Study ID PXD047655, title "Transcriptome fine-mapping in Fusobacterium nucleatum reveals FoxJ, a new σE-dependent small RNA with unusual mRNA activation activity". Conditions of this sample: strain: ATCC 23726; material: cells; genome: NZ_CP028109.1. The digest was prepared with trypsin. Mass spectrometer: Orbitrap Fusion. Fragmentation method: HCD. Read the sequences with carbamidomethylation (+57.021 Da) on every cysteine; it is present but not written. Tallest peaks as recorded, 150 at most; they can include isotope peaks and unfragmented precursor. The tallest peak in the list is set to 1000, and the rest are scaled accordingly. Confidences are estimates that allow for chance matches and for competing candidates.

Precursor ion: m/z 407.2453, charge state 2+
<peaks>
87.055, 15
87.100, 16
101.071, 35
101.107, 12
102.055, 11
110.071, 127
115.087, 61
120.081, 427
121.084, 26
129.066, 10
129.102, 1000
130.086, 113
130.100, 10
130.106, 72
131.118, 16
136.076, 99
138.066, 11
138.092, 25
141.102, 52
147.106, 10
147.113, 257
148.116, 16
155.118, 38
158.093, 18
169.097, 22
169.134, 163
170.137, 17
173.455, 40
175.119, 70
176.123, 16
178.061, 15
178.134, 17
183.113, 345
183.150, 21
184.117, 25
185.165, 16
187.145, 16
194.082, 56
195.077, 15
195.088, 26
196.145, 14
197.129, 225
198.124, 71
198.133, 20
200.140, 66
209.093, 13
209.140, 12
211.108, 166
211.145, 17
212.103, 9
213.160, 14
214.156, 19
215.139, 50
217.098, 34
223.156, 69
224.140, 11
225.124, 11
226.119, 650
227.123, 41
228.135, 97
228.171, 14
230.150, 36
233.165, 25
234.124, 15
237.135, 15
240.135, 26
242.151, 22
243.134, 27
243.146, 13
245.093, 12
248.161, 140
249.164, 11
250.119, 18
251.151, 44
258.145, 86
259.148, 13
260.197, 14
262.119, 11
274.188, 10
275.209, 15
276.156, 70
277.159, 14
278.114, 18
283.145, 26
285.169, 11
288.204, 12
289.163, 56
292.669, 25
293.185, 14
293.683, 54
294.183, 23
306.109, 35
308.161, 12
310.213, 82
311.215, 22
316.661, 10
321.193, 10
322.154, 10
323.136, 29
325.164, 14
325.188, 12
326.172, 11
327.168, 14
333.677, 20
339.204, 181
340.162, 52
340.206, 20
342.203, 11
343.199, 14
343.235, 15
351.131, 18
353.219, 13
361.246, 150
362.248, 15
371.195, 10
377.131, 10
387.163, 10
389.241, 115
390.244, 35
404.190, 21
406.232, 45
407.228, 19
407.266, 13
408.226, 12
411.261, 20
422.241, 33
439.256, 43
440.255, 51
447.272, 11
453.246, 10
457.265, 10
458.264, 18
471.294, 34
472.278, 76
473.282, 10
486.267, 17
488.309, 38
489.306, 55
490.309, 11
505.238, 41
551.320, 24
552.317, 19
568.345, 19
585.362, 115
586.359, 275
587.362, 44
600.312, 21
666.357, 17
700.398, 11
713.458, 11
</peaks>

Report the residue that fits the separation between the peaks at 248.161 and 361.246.
The observed gap, 113.085, agrees with the residue mass of leucine or isoleucine (L/I), 113.084.

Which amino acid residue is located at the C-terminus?
K, that is, lysine.

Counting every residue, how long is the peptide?
Peptide length = 7 residues.

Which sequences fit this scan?
LNPQITK (99%)

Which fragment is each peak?
y1 +K (147.113); y2 +T (248.161); y3 +I (361.246); y4 +Q (489.306); y5 +P (586.359); y5(2+) (293.683); y6 +N (700.398); b2 +LN (228.135); b3 +P (325.188); b4 +Q (453.246); y1-H2O (129.102); y1-NH3 (130.086); y2-H2O (230.150); y3-H2O (343.235); y4-H2O (471.294); y4-NH3 (472.278); y5-H2O (568.345); y5-NH3(2+) (285.169); b2-NH3 (211.108); b3-NH3 (308.161); a2 (200.140); internal PQI (339.204); internal NPQ (340.162); internal QIT (343.199); internal PQIT (440.255); imm. N (87.055); imm. Q (101.071); imm. K (101.107); y1-H2O isotope (130.106); y1 isotope (148.116); y2 isotope (249.164); y5(2+) isotope (294.183); internal PQI isotope (340.206); y3 isotope (362.248); y4-NH3 isotope (473.282); y4 isotope (490.309); y5 isotope (587.362)

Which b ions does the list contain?
b2, b3 and b4.

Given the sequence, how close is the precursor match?
+0.5 ppm, based on a calculated m/z of 407.2451.